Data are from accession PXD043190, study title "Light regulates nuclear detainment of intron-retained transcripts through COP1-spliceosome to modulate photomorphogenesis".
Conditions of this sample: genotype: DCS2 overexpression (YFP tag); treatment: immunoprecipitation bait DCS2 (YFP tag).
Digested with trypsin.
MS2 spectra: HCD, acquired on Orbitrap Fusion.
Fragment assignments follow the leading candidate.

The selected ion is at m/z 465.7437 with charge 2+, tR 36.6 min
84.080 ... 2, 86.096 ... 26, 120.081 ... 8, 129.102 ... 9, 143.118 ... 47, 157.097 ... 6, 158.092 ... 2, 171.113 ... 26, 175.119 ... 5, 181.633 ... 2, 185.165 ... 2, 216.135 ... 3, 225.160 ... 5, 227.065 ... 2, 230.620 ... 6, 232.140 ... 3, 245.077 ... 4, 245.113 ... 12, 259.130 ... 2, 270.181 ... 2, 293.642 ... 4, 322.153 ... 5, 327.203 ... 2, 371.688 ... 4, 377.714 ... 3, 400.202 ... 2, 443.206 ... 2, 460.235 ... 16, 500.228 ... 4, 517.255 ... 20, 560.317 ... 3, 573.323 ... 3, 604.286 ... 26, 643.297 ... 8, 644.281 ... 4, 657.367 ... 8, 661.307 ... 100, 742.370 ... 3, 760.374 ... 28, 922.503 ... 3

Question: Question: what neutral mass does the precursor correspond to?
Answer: First m/z − 1.00728, then × 2: 929.473 Da.

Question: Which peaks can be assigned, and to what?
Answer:
m/z 175.119: y1
m/z 232.140: y2
m/z 460.235: y4
m/z 517.255: y5
m/z 259.130: y5(2+)
m/z 604.286: y6
m/z 661.307: y7
m/z 760.374: y8
m/z 171.113: b2
m/z 270.181: b3
m/z 327.203: b4
m/z 158.092: y1-NH3
m/z 443.206: y4-NH3
m/z 500.228: y5-NH3
m/z 293.642: y6-H2O(2+)
m/z 643.297: y7-H2O
m/z 644.281: y7-NH3
m/z 322.153: y7-H2O(2+)
m/z 742.370: y8-H2O
m/z 371.688: y8-H2O(2+)
m/z 143.118: a2
m/z 129.102: internal VG-CO
m/z 157.097: internal VG
m/z 86.096: L/I immonium

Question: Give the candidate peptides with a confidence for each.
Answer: {"GLVGSGPMGR": "firm"}

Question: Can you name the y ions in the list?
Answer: y1, y2, y4, y5, y6, y7 and y8.